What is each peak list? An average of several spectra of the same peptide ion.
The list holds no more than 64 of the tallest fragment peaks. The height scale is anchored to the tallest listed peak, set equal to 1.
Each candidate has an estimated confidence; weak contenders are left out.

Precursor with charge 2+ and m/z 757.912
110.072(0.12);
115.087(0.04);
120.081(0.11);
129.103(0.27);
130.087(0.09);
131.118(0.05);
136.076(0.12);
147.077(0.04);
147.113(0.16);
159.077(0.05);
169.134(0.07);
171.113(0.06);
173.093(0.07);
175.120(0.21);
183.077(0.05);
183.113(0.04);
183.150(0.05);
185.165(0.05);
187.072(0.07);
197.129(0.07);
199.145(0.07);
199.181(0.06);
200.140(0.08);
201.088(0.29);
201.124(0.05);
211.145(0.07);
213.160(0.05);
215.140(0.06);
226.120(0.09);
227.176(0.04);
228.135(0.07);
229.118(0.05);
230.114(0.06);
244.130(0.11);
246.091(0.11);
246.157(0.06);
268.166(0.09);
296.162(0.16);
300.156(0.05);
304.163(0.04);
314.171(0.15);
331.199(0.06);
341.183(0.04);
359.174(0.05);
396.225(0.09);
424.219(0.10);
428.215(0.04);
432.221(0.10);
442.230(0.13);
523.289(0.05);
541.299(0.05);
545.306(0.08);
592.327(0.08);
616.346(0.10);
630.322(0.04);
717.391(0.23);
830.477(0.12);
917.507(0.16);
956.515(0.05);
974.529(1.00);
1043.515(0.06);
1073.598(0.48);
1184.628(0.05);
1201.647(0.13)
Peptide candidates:
  EALQVGSLTAIQER (confident)
Modified residues: none
Elemental formula: C64H111N19O23
Theoretical neutral mass: 1513.8100 Da
Matched intensity: 65%
Bonds covered: 12 of 13
What each peak is:
mz,ion
173.09,a2
175.12,y1
183.08,b2-H2O
183.11,internal-SL-H2O
197.13,internal-LT-H2O
200.14,internal-QV-CO
201.09,b2
201.12,internal-SL
215.14,internal-LT
226.12,internal-VGS-H2O
228.14,internal-QV
244.13,internal-VGS
296.16,b3-H2O
304.16,y2
314.17,b3
424.22,b4-H2O
432.22,y3
442.23,b4
523.29,b5-H2O
541.30,b5
545.31,y4
592.33,y11-H2O++
616.35,y5
717.39,y6
830.48,y7
917.51,y8
956.52,y9-H2O
974.53,y9
1073.60,y10
1184.63,y11-NH3
1201.65,y11

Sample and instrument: The sample was sourced from Escherichia coli. Tandem mass spectra were obtained by HCD.